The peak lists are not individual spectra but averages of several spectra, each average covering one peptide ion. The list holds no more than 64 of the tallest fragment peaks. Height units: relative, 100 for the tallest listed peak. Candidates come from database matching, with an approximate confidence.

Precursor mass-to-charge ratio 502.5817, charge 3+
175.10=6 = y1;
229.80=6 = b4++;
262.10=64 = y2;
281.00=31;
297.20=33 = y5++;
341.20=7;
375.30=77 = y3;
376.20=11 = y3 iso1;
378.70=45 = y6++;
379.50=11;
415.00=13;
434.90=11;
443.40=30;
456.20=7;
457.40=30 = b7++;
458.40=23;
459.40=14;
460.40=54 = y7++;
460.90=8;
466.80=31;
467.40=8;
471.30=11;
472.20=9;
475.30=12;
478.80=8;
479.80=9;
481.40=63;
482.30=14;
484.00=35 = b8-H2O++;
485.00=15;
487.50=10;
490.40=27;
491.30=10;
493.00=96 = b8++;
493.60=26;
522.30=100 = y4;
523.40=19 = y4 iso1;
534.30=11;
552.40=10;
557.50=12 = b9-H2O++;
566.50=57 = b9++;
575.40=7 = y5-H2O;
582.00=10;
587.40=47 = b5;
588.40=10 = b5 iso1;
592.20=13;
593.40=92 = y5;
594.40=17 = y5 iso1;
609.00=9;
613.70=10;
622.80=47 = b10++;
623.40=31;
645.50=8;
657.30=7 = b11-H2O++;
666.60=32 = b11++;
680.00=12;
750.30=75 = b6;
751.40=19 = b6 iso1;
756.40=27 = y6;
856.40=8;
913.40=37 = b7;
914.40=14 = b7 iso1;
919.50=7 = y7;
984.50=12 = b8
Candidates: {"KSELEYYAM[+15.9949]LSR": 0.99}
PTMs: oxidation on M9
Chemical formula: C66H104N16O22S
Calculated monoisotopic mass: 1504.7232 Da
Matched intensity: 67%
Bond coverage: 8 of 11
From protein: Large ribosomal subunit protein eL30B (rpl3002, Q9UTP0)
Residues whose order the peaks leave open: K1-L4

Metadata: The sample under study is from Schizosaccharomyces pombe. Frag. method: CID. Low-resolution MS/MS; allow 0.5 m/z on fragment masses.